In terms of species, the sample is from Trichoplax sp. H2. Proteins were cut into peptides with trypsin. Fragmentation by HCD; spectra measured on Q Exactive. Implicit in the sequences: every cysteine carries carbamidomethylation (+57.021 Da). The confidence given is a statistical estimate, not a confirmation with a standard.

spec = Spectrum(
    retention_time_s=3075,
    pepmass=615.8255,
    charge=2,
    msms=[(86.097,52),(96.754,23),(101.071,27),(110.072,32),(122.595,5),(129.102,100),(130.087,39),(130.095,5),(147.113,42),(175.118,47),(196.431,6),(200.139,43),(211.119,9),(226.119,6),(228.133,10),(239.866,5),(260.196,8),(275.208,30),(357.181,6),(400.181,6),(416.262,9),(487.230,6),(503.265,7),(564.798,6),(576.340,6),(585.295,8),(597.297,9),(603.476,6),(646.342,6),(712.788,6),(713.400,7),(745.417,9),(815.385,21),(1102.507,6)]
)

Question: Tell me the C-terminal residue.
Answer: R (arginine).

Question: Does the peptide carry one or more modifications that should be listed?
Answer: Modifications to report: none.

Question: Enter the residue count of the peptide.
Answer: 10 residues in total.

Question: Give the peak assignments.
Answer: 175.118 = y1 | 416.262 = y3 | 646.342 = y5 | 745.417 = y6 | 357.181 = b3 | 585.295 = b5 | 815.385 = b7 | 211.119 = b2-NH3 | 86.097 = Imm-L/I | 101.071 = Imm-Q

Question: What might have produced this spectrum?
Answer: AREEVTELQR, 0.99

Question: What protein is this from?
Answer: Dynein regulatory complex subunit 4 (TRIADDRAFT_24206, B3RVB6, Trichoplax adhaerens), residues 282 to 291.

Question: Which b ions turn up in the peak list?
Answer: b3, b5 and b7.

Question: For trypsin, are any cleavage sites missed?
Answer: 1 left uncut: after R2.

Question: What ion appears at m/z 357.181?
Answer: m/z 357.181, ion b3, the first 3 residues (ARE), charge 1+.